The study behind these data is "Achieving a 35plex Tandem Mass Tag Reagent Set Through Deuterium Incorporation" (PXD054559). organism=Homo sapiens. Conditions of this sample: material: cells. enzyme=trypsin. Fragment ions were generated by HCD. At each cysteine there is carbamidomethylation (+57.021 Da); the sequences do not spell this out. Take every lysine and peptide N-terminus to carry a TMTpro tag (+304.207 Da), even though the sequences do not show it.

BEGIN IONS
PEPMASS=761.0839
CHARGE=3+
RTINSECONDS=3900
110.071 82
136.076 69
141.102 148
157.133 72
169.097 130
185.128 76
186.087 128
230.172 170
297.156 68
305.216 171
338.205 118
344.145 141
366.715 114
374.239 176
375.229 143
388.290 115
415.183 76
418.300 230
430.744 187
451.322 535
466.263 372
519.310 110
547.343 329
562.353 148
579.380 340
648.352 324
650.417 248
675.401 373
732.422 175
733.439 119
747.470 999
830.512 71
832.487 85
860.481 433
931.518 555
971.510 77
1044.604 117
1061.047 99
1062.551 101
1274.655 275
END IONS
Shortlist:
  LEQGQAIDDLM[Oxidation]PAQK, probability 99%
Modifications: oxidation on M11
Theoretical neutral mass: 2280.2281 Da
Matched intensity: 73%
Backbone bonds with an ion: 12 of 14
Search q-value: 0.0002
From protein: Creatine kinase B-type (CKB, P12277)
Order taken from the database: L10-M11
Fragment assignments:
internal PA-CO	141.102
internal AI-CO	157.133
internal PA	169.097
internal AI	185.128
internal QG	186.087
internal PAQ	297.156
tag ion	305.216
internal IDD	344.145
y4++	374.239
internal AIDD	415.183
b1	418.300
y1	451.322
b2	547.343
y2-NH3	562.353
y2	579.380
y3	650.417
b3	675.401
b4	732.422
y4	747.470
y5-CH4SO	830.512
a5	832.487
b5	860.481
b6	931.518
b7	1044.604
b9	1274.655